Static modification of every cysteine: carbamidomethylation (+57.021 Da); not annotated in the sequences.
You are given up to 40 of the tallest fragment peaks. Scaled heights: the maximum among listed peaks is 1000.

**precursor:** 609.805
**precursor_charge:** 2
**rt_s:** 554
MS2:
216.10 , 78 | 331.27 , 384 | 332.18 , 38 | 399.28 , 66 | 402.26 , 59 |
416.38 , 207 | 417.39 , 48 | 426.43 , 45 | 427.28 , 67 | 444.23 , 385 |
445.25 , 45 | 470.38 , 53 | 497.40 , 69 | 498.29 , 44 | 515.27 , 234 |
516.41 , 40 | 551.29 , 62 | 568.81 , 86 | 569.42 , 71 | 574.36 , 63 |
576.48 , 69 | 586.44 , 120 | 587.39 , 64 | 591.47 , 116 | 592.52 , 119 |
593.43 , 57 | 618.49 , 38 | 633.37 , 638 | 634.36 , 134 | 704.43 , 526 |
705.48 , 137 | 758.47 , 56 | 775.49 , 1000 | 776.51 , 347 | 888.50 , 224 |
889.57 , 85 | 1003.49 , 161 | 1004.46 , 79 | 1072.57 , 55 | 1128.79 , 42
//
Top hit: TNDIAAGDNSLK, confident, 99%
PTMs: none | Formula: C49H83N15O21 | Monoisotopic mass: 1217.5888 Da | Matched intensity: 83% | Source protein: Exuperantia (692812, Q2F6A0) | Residues: 394-405 | Species: Bombyx mori | Observed mass: 1217.595 Da
What each peak is: 216.10 = b2+; 331.27 = b3+; 416.38 = a4+; 427.28 = b4-NH3+; 444.23 = b4+; 445.25 = b4+ isotope; 497.40 = b5-H2O+; 515.27 = b5+; 516.41 = b5+ isotope; 569.42 = b6-NH3+; 576.48 = y5+; 586.44 = b6+; 633.37 = y6+; 634.36 = y6+ isotope; 704.43 = y7+; 705.48 = y7+ isotope; 775.49 = y8+; 776.51 = y8+ isotope; 888.50 = y9+; 889.57 = y9+ isotope; 1003.49 = y10+; 1004.46 = y10+ isotope; 1072.57 = b11+

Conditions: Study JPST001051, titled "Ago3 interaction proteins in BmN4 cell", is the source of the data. The sample analysed here came from Bombyx mori. Sample conditions: strain: BmN4; material: cell lysate; extract: anti-Ago3 immunoprecipitate. Cleavage enzyme: trypsin. Acquired on LTQ Orbitrap Velos with CID. Fragment tolerance: 0.5 m/z.